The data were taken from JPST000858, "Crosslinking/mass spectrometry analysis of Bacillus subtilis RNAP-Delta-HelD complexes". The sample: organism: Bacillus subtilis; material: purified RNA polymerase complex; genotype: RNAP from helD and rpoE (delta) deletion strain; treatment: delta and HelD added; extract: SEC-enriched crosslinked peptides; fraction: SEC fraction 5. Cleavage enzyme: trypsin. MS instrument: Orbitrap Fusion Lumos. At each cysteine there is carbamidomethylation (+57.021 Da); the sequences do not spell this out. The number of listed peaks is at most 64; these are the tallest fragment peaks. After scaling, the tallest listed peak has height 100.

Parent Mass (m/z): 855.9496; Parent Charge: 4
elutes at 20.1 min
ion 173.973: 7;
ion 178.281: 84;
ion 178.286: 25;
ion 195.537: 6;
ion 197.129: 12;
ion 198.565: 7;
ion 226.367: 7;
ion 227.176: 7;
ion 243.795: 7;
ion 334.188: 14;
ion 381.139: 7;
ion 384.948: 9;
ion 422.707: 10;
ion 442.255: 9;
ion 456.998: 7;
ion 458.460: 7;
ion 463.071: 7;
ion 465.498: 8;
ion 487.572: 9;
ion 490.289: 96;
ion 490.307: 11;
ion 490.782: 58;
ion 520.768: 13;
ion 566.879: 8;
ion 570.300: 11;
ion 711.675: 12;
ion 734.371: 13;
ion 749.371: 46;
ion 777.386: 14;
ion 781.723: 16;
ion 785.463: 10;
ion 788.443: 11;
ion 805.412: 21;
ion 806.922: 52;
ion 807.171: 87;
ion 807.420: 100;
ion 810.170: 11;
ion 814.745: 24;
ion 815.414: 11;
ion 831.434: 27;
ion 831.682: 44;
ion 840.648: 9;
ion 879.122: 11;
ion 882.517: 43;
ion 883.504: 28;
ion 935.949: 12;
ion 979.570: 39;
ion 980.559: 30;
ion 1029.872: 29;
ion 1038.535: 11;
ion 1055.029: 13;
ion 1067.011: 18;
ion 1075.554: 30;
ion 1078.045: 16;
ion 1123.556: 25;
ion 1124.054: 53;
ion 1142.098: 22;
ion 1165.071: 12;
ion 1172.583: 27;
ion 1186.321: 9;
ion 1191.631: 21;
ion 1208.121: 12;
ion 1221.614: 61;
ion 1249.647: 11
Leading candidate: VPHGGGGIIHDVKVFNREDGDELPPGVNQLVR (highly likely, 90%)
PTMs: none
Theoretical neutral mass: 3419.7698 Da
Precursor mass error: -0.2 ppm
Bond coverage: 9 of 31
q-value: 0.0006
Neutral mass: 3419.769 Da
Peaks accounted for:
197.129  b2
334.188  b3
490.289  y9++
520.768  b11++
570.300  b12++
785.463  y7
788.443  b9
806.922  y30++++
807.171  y30++++ 13C
807.420  y30++++ 13C2
814.745  b23+++
882.517  y8
979.570  y9
1029.872  y29+++
1075.554  y30+++
1165.071  b22++
1221.614  b23++